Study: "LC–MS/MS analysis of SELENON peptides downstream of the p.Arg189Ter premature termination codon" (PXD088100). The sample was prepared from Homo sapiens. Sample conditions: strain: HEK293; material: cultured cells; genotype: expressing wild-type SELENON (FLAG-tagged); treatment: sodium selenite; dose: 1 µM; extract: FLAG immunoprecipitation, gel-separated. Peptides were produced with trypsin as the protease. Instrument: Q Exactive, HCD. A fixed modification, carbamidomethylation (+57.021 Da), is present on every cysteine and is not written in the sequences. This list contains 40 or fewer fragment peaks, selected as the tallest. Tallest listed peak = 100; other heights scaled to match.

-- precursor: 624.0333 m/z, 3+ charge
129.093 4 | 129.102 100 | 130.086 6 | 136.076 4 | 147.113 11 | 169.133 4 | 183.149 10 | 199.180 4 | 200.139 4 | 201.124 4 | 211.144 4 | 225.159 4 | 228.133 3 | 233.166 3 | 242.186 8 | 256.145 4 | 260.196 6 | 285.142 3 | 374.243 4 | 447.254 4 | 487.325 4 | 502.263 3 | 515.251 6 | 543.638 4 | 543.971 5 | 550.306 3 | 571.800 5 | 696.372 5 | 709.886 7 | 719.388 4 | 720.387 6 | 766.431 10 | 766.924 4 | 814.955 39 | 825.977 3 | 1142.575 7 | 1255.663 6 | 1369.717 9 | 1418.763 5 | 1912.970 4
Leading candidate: LKPLGEAEREFILNLK
Match confidence: probable
Intensity explained: 64%
Bonds covered: 7 of 15
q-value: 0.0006
Source protein: Neurolysin, mitochondrial (NLN, Q9BYT8)
Position in protein: 326-341
Taxon: Homo sapiens
Observed mass: 1869.078 Da
Stretches of unproven order: L1-K2, G5-I12
Peak labels: 129.102 = y1-H2O, 130.086 = y1-NH3, 147.113 = y1, 225.159 = b2-NH3, 242.186 = b2, 260.196 = y2, 374.243 = y3, 487.325 = y4, 543.638 = y14³⁺, 543.971 = y14³⁺ iso1, 709.886 = y12²⁺, 766.431 = y13²⁺, 814.955 = y14²⁺, 1418.763 = y12